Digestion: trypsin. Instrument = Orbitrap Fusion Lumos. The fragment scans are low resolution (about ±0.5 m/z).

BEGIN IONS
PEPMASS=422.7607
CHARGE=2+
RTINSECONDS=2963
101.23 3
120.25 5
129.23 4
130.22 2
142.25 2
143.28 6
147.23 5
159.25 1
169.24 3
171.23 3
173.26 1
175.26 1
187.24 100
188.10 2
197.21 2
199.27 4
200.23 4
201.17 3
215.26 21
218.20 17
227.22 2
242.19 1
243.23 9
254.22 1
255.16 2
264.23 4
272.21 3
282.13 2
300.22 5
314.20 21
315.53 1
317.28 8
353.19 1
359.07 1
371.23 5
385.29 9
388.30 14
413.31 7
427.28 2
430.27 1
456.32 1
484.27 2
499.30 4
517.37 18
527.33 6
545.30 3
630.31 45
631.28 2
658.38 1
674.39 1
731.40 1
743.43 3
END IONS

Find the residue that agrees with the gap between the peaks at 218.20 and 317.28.
The interval measures 99.08 and matches valine (V), residue mass 99.07.

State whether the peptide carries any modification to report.
No, none to report.

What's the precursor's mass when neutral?
843.507 Da; that is (m/z − 1.00728) times 2.

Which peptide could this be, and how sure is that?
1. TLIEAVAK | 0.99

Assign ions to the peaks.
147.23 (y1+); 218.20 (y2+); 317.28 (y3+); 388.30 (y4+); 517.37 (y5+); 630.31 (y6+); 743.43 (y7+); 215.26 (b2+); 129.23 (y1-H2O+); 371.23 (y4-NH3+); 499.30 (y5-H2O+); 187.24 (a2+); 631.28 (y6+ isotope)

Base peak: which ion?
mz=187.24; ion=a2+; description=the first 2 residues (TL), charge 1+, minus CO